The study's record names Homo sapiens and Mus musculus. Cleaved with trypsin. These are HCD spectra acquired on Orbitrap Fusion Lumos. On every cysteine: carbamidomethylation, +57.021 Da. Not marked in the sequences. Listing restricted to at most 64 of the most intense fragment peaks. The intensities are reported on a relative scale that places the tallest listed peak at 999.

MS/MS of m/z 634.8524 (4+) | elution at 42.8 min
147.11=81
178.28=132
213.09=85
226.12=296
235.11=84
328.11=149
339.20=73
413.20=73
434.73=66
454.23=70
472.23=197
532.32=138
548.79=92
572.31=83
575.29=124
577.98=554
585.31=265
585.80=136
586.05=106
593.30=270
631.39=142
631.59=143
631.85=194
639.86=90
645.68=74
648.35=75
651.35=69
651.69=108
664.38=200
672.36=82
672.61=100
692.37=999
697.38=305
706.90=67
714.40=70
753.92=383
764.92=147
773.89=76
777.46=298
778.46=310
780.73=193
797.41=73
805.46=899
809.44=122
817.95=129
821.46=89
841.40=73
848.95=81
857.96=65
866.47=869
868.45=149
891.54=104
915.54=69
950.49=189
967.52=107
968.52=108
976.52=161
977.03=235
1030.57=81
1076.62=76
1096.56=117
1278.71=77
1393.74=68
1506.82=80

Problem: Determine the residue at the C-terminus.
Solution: K = lysine.

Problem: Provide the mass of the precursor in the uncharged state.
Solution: Using (m/z − 1.00728) × 4, the mass is 2535.380 Da.

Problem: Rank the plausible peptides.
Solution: RTFSTVLPQIDTTGQLFVQTRK (secure, 99%)

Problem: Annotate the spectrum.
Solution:
mz,ion
147.11,y1+ +K
532.32,y4+ +QTR
631.39,y5+ +V
778.46,y6+ +F
891.54,y7+ +L
1076.62,y9+ +GQ
1278.71,y11+ +TT
639.86,y11++
1393.74,y12+ +D
697.38,y12++
1506.82,y13+ +I
753.92,y13++
817.95,y14++ +Q
866.47,y15++ +P
577.98,y15+++
593.30,b5+
692.37,b6+ +V
805.46,b7+ +L
1030.57,b9+ +PQ
809.44,y14-NH3++
857.96,y15-NH3++
575.29,b5-H2O+
664.38,a6+
777.46,a7+
226.12,internal PQ
235.11,internal FS
339.20,internal LPQ
454.23,internal PQID